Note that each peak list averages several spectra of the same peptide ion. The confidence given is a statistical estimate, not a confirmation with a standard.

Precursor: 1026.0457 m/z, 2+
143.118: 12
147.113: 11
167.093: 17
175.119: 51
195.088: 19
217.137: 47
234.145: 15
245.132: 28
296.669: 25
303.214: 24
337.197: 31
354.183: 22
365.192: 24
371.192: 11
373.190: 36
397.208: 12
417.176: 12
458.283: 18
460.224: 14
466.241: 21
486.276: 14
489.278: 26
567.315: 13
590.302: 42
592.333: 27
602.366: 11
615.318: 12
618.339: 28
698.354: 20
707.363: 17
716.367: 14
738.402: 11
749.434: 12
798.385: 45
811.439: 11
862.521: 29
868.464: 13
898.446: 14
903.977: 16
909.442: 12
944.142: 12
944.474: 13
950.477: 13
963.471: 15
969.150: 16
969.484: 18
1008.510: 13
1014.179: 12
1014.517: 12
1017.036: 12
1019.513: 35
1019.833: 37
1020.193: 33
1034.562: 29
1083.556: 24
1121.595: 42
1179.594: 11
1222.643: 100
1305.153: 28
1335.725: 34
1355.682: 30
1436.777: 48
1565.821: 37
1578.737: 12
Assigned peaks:
175.119  y_1 +R
303.214  y_2 +K
489.278  y_4 +GE
602.366  y_5 +I
749.434  y_6 +F
862.521  y_7 +L
1034.562  y_9 +GD
1121.595  y_10 +S
1222.643  y_11 +T
1335.725  y_12 +I
1436.777  y_13 +T
1565.821  y_14 +E
868.464  y_16 2+ +GL
903.977  y_17 2+ +A
245.132  b_2 +MI
373.190  b_4 +AG
486.276  b_5 +L
615.318  b_6 +E
716.367  b_7 +T
698.354  b_7-H2O
811.439  b_8-H2O
217.137  a_2
458.283  a_5
1017.036  p-H2O 2+
371.192  int AGLE
Putative peptide: MIAGLETITSGDLFIGEKR
Assignment confidence: high, 99%
Calculated monoisotopic mass: 2050.0769 Da
Matched intensity: 47%
Backbone bonds with an ion: 15 of 18

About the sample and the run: Sampled organism(s): Escherichia coli. Fragmentation was done with HCD.